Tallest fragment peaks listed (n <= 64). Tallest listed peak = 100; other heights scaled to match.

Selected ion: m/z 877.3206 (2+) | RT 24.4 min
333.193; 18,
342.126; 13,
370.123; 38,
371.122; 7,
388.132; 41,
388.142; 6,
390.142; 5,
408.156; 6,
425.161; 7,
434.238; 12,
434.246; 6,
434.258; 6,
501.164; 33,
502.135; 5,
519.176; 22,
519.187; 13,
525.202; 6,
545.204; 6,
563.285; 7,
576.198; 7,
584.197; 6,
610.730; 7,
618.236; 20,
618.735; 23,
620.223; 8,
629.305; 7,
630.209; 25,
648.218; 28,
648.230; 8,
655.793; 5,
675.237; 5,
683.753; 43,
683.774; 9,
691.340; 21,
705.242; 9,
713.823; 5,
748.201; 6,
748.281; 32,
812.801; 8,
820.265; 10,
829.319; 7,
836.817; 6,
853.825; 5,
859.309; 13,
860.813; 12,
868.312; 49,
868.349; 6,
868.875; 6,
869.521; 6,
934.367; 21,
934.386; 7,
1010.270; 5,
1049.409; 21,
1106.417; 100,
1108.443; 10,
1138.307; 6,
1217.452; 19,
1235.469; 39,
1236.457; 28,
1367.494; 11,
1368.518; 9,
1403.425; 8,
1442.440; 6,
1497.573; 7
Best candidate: EEEMEGDY[Phospho]QETWK
ID confidence: firm, 99%
Other contenders: none
Matched intensity: 70%
Cleavages seen: 11 of 12
Measured neutral mass: 1752.627 Da
Order not fixed by the main ion series: W12-K13
Fragment matches: 333.19 is y2 | 370.12 is b3-H2O | 388.13 is b3 | 434.24 is y3 | 501.16 is b4-H2O | 519.18 is b4 | 525.20 is y7^2 | 545.20 is y8-NH3^2 | 563.29 is y4 | 618.24 is y9^2 | 618.74 is y9^2 isotope | 620.22 is a5 | 630.21 is b5-H2O | 648.22 is b5 | 675.24 is y10-NH3^2 | 683.75 is y10^2 | 691.34 is y5 | 705.24 is b6 | 748.28 is y11^2 | 812.80 is y12^2 | 820.27 is b7 | 868.31 is p-H2O^2 | 934.37 is y6 | 1049.41 is y7 | 1106.42 is y8 | 1217.45 is y9-H2O | 1235.47 is y9 | 1403.43 is b11-H2O

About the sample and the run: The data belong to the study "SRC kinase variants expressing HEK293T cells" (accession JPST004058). Sample origin: Homo sapiens. Sample details: strain: HEK293T; material: cell lysate; extract: TiO2 phosphopeptide enrichment. The proteins were cleaved with trypsin.